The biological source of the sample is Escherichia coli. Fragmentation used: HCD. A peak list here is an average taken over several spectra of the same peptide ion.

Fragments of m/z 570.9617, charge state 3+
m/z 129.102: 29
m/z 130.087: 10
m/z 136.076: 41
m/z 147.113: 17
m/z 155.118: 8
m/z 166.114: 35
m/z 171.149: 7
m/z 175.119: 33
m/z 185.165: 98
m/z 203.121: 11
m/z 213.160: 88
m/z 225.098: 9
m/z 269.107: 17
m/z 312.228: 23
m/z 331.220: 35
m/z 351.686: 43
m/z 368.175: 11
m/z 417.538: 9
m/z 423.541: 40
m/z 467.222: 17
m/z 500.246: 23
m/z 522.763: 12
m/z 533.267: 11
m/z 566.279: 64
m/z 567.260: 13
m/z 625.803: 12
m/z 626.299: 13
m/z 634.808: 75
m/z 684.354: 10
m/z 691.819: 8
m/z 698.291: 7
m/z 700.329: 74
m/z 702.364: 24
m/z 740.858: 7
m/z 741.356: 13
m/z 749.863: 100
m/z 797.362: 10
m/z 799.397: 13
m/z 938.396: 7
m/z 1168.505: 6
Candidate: LVVMHSVQDGQADRR
Confidence: secure
Modifications: none; Elemental formula: C70H119N25O23S; Explained intensity: 80%
Fragment matches: 166.114 [y2++], 175.119 [y1], 185.165 [a2], 213.160 [b2], 225.098 [HS internal], 269.107 [MH internal], 312.228 [b3], 331.220 [y2], 351.686 [y6++], 368.175 [VMH internal], 467.222 [y12+++], 500.246 [y13+++], 522.763 [y9++], 533.267 [y14+++], 566.279 [y10++], 625.803 [y11-H2O++], 626.299 [y11-NH3++], 634.808 [y11++], 684.354 [y6-H2O], 691.819 [y12-NH3++], 700.329 [y12++], 702.364 [y6], 740.858 [y13-H2O++], 741.356 [y13-NH3++], 749.863 [y13++], 799.397 [y14++]